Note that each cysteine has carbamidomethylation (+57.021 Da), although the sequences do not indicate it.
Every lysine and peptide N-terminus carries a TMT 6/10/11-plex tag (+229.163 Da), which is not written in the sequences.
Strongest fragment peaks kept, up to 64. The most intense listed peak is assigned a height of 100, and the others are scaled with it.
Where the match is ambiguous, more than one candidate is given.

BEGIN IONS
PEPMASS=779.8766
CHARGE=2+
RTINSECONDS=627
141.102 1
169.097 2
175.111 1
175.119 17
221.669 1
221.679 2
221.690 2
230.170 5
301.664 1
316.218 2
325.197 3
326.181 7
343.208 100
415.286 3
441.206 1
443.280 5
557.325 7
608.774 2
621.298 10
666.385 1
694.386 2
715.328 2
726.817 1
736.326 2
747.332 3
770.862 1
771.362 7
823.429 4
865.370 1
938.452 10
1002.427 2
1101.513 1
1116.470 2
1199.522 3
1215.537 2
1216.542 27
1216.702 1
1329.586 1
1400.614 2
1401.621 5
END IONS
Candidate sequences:
1. NVNHEDYDPAR, 0.99
Chemical formula: C63[13C]4H100N19[15N]O23
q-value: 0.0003
From protein: Glyceraldehyde-3-phosphate dehydrogenase (gap, A0A6P1ZG86)
Residues: 133-143
Organism: Oceanidesulfovibrio marinus
Termini: one end was not made by the enzyme
Residues whose order the peaks leave open: P9-A10
Interpreted peaks: 141.102 is PA-CO internal | 169.097 is PA internal | 175.119 is y1 | 230.170 is whole tag | 316.218 is a1 | 325.197 is y3-H2O | 326.181 is y3-NH3 | 343.208 is y3 | 415.286 is a2 | 441.206 is y4-NH3 | 443.280 is b2 | 557.325 is b3 | 608.774 is b8 2+ | 621.298 is y5 | 666.385 is a4 | 694.386 is b4 | 736.326 is y6 | 771.362 is parent-NH3 2+ | 823.429 is b5 | 865.370 is y7 | 938.452 is b6 | 1002.427 is y8 | 1101.513 is b7 | 1116.470 is y9 | 1199.522 is b8-NH3 | 1215.537 is y10 | 1216.542 is b8

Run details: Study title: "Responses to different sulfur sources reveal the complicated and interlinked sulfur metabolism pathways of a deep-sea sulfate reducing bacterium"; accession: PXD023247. Sample species: Oceanidesulfovibrio marinus. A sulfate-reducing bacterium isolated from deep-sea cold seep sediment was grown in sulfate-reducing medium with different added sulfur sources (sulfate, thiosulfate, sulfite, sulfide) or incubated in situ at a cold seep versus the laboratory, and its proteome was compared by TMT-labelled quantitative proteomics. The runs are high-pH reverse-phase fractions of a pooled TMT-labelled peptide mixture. Sample details: run type: fraction series; strain: CS1; material: cells. The proteins underwent trypsin digestion. Instrument and fragmentation method: Q Exactive Plus, HCD.